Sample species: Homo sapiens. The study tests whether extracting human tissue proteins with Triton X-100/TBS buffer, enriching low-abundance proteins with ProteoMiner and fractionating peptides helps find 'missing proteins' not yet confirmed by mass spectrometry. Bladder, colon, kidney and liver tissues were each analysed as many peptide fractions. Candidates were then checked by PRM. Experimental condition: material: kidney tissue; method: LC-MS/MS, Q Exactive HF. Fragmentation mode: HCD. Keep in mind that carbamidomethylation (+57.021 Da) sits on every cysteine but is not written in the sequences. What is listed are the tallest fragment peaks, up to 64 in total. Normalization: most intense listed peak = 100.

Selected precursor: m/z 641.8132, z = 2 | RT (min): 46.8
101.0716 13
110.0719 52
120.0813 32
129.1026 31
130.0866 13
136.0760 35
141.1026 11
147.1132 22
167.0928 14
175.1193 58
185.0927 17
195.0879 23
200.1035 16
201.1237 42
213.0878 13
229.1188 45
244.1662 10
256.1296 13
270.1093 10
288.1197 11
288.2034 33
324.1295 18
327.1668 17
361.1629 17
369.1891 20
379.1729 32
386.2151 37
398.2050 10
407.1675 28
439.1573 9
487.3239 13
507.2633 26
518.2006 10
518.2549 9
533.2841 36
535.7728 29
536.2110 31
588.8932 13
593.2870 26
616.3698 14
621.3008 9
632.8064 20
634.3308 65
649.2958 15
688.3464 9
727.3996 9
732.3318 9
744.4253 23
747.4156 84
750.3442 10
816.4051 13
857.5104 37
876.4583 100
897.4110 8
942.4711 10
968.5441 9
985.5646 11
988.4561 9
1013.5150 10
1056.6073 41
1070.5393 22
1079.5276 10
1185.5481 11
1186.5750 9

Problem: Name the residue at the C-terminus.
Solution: Arginine, symbol R.

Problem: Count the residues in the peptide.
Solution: Residues: 11.

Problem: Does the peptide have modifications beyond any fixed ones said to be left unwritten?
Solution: The answer is no.

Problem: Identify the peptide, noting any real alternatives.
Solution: PDGHELTFPNR
Assignment confidence: 99%
Not ruled out: nothing close

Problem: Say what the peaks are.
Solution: 876.4583 = y7, 747.4156 = y6, 634.3308 = y5, 175.1193 = y1, 110.0719 = imm. H, 386.2151 = y3, 533.2841 = y4, 120.0813 = imm. F, 379.1729 = a4, 536.2110 = b5, 535.7728 = y9++, 407.1675 = b4, 593.2870 = y10++, 507.2633 = y8++, 195.0879 = internal-GH, 1070.5393 = y9, 632.8064 = precursor-H2O++, 369.1891 = y3-NH3, 324.1295 = internal-GHE, 185.0927 = a2, 649.2958 = b6, 167.0928 = internal-GH-CO, 213.0878 = b2, 518.2006 = b5-H2O, 750.3442 = b7, 270.1093 = b3, 1013.5150 = y8, 439.1573 = internal-DGHE, 732.3318 = b7-H2O, 621.3008 = a6, 897.4110 = b8

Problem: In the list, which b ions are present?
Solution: b2, b3, b4, b5, b6, b7 and b8.

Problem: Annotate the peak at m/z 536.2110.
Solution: Ion b5 is the peak at m/z 536.2110: the first 5 residues (PDGHE), charge 1+.

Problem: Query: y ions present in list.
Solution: y1, y3, y4, y5, y6, y7, y8, y9 and y10.

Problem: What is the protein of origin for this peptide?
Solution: Galectin-2 (LGALS2, P05162), residues 98 to 108.